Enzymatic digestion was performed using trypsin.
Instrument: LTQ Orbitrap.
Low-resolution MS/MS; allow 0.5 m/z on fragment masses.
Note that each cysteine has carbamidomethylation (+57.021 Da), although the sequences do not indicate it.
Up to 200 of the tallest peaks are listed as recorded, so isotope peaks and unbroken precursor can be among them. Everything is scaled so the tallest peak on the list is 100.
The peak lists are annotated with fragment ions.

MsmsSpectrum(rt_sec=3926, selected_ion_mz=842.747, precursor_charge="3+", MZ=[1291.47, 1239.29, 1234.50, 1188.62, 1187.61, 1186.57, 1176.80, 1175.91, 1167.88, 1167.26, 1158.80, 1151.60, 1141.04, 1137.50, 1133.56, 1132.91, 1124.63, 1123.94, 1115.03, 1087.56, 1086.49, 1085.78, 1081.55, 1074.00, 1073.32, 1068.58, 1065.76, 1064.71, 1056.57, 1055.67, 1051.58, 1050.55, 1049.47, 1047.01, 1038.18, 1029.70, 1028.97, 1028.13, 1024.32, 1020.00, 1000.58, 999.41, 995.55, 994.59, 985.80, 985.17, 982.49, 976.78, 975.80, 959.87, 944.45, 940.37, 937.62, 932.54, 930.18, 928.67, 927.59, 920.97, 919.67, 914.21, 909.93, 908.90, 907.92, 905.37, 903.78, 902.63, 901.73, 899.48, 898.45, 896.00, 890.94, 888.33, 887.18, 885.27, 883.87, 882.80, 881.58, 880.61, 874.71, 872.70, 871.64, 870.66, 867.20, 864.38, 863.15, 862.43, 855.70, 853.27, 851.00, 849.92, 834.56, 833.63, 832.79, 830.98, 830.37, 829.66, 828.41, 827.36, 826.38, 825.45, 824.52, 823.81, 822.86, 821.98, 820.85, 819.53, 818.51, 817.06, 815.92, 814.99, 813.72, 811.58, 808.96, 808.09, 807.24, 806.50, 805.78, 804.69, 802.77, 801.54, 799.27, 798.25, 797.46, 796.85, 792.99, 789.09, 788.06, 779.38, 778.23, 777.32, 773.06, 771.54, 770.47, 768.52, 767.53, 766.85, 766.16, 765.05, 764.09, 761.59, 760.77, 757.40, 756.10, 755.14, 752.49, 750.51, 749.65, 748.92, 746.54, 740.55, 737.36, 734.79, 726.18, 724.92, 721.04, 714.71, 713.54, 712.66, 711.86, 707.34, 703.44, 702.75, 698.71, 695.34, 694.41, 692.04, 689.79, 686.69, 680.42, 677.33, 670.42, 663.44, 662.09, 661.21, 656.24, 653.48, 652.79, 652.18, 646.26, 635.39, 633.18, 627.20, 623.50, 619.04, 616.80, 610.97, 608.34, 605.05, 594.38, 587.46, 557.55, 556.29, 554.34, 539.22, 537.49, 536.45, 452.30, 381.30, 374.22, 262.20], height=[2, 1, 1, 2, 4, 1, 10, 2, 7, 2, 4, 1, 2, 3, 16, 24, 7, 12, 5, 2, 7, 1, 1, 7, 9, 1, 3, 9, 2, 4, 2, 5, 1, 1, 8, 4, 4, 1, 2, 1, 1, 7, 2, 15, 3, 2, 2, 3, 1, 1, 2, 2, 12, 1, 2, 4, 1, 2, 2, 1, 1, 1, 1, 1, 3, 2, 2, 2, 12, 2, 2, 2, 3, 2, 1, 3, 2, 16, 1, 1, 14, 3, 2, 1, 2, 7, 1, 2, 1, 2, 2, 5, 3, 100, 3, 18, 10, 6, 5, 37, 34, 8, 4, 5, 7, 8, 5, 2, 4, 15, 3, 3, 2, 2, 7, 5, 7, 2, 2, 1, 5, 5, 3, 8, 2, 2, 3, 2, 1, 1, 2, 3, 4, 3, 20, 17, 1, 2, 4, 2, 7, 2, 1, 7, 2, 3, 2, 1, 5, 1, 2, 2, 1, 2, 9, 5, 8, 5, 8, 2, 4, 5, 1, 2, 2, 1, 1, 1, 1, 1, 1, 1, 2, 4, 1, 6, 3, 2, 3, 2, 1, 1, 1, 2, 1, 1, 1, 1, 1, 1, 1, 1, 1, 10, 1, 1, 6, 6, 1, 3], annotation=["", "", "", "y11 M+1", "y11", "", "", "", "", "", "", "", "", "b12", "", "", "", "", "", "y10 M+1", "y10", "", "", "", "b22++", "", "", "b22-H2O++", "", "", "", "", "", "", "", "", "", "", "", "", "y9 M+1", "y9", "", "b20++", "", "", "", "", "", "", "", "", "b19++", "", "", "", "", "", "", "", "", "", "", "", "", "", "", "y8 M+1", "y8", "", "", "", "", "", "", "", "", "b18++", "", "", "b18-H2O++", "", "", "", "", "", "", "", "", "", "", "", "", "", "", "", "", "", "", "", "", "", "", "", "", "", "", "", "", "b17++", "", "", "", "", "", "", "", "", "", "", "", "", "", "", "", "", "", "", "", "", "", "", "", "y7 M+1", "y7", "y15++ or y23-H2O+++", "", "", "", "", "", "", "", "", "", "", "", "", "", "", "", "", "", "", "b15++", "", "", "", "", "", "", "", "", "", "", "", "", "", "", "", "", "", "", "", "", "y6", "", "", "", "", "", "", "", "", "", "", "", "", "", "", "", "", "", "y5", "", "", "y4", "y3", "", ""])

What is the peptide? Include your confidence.
IPHSVSDTSAAATTTSTMNNSALSR(+6) - high, 99%

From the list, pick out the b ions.
b12, b15, b17, b18, b19, b20 and b22.